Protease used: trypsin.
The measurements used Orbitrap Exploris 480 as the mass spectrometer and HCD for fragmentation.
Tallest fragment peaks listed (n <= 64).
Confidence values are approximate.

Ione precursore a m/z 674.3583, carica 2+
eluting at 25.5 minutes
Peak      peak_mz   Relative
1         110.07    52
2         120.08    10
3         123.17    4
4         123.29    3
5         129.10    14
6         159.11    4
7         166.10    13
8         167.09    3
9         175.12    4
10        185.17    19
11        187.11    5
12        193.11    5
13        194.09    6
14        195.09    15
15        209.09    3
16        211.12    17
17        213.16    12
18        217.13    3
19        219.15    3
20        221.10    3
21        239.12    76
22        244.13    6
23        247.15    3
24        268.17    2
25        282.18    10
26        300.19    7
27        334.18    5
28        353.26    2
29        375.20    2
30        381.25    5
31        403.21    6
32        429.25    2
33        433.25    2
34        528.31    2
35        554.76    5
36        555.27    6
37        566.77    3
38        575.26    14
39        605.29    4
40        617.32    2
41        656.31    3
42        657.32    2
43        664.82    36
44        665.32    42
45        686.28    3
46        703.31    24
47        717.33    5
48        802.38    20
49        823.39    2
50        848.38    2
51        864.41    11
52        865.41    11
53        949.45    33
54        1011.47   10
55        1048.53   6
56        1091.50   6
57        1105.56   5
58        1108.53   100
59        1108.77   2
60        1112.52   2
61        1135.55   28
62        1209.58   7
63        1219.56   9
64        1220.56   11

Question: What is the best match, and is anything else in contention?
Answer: LVSVFVQGDNNR (prob. 0.99)

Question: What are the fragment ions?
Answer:
m/z 949.45: y8
m/z 1135.55: y10
m/z 703.31: y6
m/z 802.38: y7
m/z 185.17: a2
m/z 575.26: y5
m/z 213.16: b2
m/z 120.08: imm(F)
m/z 282.18: b3-H2O
m/z 300.19: b3
m/z 1048.53: y9
m/z 403.21: y3
m/z 334.18: internal SVF
m/z 381.25: b4-H2O
m/z 175.12: y1
m/z 686.28: y6-NH3
m/z 433.25: internal VSVF
m/z 528.31: b5-H2O
m/z 375.20: internal FVQ

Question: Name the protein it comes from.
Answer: Endonuclease, Uma2 family (Restriction endonuclease fold) (SAMN02745219_00709, A0A1M6CNV7, Desulfofundulus thermosubterraneus), residues 152 to 163.

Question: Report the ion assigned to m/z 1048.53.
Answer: What appears at m/z 1048.53 is y9, namely the last 9 residues (VFVQGDNNR), charge 1+.

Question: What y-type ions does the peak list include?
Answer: y1, y3, y5, y6, y7, y8, y9 and y10.